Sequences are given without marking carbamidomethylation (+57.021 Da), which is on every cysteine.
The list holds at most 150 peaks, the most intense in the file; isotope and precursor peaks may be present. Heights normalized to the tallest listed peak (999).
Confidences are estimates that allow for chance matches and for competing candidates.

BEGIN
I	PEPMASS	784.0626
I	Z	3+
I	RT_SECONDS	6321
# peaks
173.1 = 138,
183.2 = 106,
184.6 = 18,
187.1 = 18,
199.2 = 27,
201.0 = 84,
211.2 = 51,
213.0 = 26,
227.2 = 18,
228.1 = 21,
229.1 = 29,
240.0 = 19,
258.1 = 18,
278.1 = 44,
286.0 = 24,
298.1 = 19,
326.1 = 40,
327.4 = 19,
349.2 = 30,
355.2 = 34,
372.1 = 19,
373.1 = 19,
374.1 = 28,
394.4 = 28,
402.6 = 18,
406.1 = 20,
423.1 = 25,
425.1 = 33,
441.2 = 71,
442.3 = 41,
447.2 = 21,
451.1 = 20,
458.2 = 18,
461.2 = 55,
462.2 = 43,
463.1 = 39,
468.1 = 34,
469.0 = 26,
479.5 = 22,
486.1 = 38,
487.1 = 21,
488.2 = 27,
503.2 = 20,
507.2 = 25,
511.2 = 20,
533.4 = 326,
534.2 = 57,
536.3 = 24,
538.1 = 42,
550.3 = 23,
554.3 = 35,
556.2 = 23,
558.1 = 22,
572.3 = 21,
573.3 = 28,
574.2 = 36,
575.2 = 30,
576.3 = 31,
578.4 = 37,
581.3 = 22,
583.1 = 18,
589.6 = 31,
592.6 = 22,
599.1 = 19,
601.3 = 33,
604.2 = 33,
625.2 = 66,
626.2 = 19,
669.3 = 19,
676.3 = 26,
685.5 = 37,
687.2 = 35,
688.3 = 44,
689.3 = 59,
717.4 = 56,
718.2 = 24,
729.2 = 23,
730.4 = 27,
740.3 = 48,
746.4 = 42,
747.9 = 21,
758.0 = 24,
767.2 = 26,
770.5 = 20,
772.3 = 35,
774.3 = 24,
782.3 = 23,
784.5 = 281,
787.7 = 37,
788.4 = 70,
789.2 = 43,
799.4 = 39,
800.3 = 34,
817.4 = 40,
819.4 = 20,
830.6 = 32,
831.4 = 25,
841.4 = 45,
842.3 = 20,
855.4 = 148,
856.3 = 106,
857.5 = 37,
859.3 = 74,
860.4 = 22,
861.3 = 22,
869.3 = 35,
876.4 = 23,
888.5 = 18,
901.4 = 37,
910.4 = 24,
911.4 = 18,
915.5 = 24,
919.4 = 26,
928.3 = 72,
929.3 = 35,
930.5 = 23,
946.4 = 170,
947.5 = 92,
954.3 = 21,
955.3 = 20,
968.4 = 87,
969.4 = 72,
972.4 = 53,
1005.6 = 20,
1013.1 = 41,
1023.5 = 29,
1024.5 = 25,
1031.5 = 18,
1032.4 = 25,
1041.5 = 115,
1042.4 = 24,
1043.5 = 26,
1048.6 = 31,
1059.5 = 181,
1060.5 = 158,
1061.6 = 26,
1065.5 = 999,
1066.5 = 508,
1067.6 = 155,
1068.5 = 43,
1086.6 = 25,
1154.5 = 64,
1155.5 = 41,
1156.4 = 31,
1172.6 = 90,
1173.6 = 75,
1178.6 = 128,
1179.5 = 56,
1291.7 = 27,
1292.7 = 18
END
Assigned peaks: 278.1 y2+, 349.2 y3+, 740.3 y6+, 855.4 y7+, 968.4 y8+, 1065.5 y9+, 533.4 y9++, 1178.6 y10+, 1291.7 y11+, 201.0 b2+, 573.3 b6+, 688.3 b7+, 817.4 b8+, 946.4 b9+, 1059.5 b10+, 1172.6 b11+, 183.2 b2-H2O+, 355.2 b4-H2O+, 1041.5 b10-H2O+, 173.1 a2+, 947.5 b9+ 13C, 1042.4 b10-H2O+ 13C, 1066.5 y9+ 13C, 1173.6 b11+ 13C, 1179.5 y10+ 13C, 1292.7 y11+ 13C
Sequence: SLGDISDEELLLPIDDYLAMK
Match confidence: confident
Alternatives: none found
Modified residues: none
Monoisotopic mass: 2349.1661 Da
Precursor error: -0.1 ppm
Intensity explained: 45%
Backbone bonds with an ion: 13 of 20
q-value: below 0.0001
Protein: Titin (TTN, Q8WZ42)
Location: 33013-33033
Species: Homo sapiens

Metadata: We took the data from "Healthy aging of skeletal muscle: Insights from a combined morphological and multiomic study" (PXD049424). Biological source: Homo sapiens. Sample conditions: material: skeletal muscle biopsy; clinical group: healthy (no neuromuscular disorder); extract: whole tissue protein lysate, tryptic digest. Proteins were proteolysed with trypsin. Which instrument and fragmentation? Orbitrap Fusion Lumos and HCD. Fragment tolerance: 0.5 m/z.